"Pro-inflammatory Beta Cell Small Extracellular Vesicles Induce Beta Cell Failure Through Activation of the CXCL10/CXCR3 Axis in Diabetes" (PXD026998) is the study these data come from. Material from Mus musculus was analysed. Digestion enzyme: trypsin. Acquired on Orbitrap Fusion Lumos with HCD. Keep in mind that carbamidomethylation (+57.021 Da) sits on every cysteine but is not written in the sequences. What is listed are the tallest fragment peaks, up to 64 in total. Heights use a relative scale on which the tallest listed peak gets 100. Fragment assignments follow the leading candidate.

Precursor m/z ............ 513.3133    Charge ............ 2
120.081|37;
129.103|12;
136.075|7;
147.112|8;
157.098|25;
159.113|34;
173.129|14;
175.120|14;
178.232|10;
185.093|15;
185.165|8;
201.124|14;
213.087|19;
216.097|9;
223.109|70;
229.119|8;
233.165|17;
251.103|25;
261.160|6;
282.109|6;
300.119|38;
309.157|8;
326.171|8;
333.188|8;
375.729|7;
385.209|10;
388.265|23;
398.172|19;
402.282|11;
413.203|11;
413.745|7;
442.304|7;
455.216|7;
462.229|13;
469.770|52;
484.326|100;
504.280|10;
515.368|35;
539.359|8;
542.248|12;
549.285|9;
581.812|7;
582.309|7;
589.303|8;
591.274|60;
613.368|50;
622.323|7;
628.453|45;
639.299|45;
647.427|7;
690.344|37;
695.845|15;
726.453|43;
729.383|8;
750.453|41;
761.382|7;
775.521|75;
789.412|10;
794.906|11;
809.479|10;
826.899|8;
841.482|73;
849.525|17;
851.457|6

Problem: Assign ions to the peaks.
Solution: y6 (775.521) | a2 (223.109) | y5 (628.453) | immonium F (120.081) | y4 (515.368) | b2 (251.103) | y6++ (388.265) | b3 (398.172) | y1-H2O (129.103) | y3 (402.282) | y1 (147.112) | immonium Y (136.075)

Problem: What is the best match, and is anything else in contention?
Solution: SYFLIVRK
Conf.: 0.99
Probably co-isolated: SPDLEPVLR [z=2] - y1 (175.120) | b2 (185.093) | b3 (300.119) | b4 (413.203) | y4 (484.326) | b5 (542.248) | y5 (613.368) | b6 (639.299) | y6 (726.453) | y7 (841.482) | b8 (851.457)